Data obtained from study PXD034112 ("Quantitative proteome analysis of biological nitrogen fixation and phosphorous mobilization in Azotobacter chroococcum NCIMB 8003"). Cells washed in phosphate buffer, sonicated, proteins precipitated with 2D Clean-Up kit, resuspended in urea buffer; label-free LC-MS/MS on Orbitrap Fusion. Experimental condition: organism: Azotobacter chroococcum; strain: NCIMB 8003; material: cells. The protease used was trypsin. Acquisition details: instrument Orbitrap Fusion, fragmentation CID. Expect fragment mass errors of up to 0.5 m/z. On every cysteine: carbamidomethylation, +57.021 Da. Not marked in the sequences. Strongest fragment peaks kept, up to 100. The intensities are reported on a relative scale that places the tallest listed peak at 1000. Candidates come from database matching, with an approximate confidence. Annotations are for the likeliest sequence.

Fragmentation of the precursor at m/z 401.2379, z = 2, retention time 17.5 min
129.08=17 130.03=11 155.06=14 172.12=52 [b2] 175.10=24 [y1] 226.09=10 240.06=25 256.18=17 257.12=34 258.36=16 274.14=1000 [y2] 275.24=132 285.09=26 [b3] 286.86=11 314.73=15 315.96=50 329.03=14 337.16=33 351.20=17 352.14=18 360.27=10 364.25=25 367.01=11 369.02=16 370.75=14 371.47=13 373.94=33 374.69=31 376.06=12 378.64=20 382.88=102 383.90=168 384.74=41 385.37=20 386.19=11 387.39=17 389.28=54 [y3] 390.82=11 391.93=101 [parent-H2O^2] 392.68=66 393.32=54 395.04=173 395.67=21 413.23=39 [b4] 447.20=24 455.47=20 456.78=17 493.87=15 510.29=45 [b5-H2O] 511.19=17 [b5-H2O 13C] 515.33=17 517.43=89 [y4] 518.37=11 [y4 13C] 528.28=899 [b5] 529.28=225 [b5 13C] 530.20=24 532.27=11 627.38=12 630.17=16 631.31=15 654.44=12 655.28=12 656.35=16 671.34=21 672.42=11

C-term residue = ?
R (arginine).

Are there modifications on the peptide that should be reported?
Negative.

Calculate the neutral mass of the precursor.
800.461 Da, the result of (m/z minus 1.00728) times 2.

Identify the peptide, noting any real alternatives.
#1 GNIKDVR: 0.98